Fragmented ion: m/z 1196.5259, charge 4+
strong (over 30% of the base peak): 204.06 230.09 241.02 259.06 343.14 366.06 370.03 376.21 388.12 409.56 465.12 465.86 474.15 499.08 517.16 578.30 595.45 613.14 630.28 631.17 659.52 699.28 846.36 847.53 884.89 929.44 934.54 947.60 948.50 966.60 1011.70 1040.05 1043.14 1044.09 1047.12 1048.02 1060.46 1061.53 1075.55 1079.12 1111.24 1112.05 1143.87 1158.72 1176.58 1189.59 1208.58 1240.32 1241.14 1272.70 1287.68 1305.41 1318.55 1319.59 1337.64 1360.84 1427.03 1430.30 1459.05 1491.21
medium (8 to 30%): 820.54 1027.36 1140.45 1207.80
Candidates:
#1 (tmt)-ISSLS(ph)FTLEEEEEGGEEEEEAAM(ox)YEEEM(ox)EREEITTK(tmt) | fairly confident, 95%
Formula: C191[13C]8H311N42[15N]2O85PS2
Precursor error: -0.2 ppm
From protein: Protein FAM50A (FAM50A, Q14320)
Residues: 117-152
Taxon: Homo sapiens
Precursor neutral mass: 4782.074 Da
Order not shown by the fragments: S5-L8, E10-E18, E19-M23, Y24-E31, E32-I33
What each peak is: b7-H3PO4 (947.60), b23^2 (1427.03), b9-H3PO4 (1189.59), b3 (517.16), y1 (376.21), y3 (578.30), b4 (630.28), y18^2 (1240.32), b9 (1287.68), b1 (343.14), b7-H3PO4 M+1 (948.50), b8 (1158.72), b8-H2O (1140.45), b7-H2O (1027.36), y5 (820.54)

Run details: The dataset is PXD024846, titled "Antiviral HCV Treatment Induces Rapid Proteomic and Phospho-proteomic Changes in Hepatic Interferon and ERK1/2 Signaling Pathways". Source organism: Homo sapiens. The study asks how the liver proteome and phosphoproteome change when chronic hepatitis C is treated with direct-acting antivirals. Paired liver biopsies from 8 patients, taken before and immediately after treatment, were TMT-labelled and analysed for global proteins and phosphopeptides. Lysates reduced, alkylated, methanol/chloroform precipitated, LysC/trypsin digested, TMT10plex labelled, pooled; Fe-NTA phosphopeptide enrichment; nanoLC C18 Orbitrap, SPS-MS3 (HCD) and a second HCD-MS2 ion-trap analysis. Recorded for this sample: material: liver biopsy; clinical group: chronic hepatitis C virus infection; treatment: before and after direct-acting antiviral therapy mixed in TMT plex. MS used: Orbitrap Fusion. MS2 resolution: low (0.5 m/z tolerance).